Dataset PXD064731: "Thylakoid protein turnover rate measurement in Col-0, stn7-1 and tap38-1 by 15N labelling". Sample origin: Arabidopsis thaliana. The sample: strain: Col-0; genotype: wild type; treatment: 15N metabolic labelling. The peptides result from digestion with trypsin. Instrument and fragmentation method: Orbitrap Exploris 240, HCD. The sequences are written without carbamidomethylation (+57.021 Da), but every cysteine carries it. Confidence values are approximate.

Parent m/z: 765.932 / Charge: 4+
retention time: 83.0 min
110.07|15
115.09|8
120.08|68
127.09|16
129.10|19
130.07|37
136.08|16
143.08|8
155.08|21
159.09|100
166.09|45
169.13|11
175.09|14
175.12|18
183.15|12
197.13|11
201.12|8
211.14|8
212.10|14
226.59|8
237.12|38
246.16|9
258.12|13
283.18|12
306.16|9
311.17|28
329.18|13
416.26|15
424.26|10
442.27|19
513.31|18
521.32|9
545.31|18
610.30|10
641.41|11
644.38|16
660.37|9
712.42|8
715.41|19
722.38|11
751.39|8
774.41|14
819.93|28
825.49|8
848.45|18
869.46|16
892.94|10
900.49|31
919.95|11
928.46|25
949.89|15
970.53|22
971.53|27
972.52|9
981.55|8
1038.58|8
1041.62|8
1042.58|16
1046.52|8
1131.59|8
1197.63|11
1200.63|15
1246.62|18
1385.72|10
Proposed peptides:
1) AASVIAAGLAVGLASIGPGVGQGTAAGQAVEGIAR | 99%
Modified residues: none
Chemical formula: C132H226N40O43
Calculated mass: 3059.6727 Da
Matched intensity: 32%
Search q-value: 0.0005
Termini: one end was not made by the enzyme
Peak identities:
175.12 → y1
246.16 → y2
416.26 → y4
545.31 → y5
644.38 → y6
715.41 → y7
900.49 → y9
971.53 → y10
1042.58 → y11
1200.63 → y13
1385.72 → y15
819.93 → y18(2+)
848.45 → y19(2+)
143.08 → b2
329.18 → b4
442.27 → b5
825.49 → b10
212.10 → b3-18
311.17 → b4-18
424.26 → b5-18
115.09 → a2